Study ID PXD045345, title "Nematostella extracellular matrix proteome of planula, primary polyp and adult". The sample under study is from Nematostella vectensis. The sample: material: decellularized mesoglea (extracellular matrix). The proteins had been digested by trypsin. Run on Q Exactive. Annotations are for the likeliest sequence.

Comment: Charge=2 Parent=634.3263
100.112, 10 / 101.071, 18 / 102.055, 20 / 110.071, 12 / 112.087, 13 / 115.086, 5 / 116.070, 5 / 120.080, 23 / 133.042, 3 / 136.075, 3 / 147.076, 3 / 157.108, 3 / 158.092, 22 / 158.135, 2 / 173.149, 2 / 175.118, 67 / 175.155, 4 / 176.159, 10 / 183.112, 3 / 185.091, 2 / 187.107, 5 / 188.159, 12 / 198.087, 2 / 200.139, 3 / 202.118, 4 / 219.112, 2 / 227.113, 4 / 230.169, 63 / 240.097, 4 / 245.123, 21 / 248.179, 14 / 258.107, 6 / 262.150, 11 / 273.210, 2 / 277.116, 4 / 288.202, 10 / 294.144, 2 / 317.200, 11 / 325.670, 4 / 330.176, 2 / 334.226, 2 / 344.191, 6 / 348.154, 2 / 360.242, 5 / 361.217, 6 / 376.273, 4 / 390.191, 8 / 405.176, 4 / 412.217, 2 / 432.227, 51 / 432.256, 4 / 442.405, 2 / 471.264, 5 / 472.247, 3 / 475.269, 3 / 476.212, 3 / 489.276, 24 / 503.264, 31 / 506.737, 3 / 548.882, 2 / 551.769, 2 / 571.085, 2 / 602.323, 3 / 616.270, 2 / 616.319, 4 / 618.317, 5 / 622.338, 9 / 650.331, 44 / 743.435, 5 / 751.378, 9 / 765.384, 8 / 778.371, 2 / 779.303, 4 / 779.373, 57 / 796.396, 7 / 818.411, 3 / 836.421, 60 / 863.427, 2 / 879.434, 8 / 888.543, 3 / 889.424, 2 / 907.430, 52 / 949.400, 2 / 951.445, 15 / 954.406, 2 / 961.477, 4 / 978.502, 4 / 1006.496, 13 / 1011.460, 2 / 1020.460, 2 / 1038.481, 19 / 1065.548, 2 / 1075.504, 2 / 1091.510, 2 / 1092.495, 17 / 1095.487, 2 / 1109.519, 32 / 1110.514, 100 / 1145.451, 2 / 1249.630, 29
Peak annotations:
175.12	y1 +R
262.15	y2 +S
361.22	y3 +V
489.28	y4 +Q
618.32	y5 +E
765.38	y6 +F
836.42	y7 +A
951.45	y8 +D
317.20	b1 +[TMT6plex]-S
432.23	b2 +D
503.26	b3 +A
650.33	b4 +F
779.37	b5 +E
907.43	b6 +Q
1006.50	b7 +V
157.11	y1-H2O
158.09	y1-NH3
245.12	y2-NH3
344.19	y3-NH3
471.26	y4-H2O
472.25	y4-NH3
818.41	y7-H2O
889.42	b6-H2O
475.27	a3
622.34	a4
751.38	a5
879.43	a6
978.50	a7
187.11	VS internal
219.11	AF internal
240.10	EQ-H2O internal
258.11	EQ internal
277.12	FE internal
348.15	AFE internal
405.18	FEQ internal
476.21	AFEQ internal
101.07	imm. Q
102.06	imm. E
112.09	imm. R-NH3
120.08	imm. F
230.17	whole tag
Match: [TMT6plex]-SDAFEQVSR
Probability: 99%
Monoisotopic mass: 1266.6407 Da
Bonds covered: 8 of 8
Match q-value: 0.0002
Protein: Transducin beta-like protein 2 (NEMVEDRAFT_v1g163150, A7RVB3)
Residues: 262-270
Protein's organism: Nematostella vectensis
Precursor neutral mass: 1266.638 Da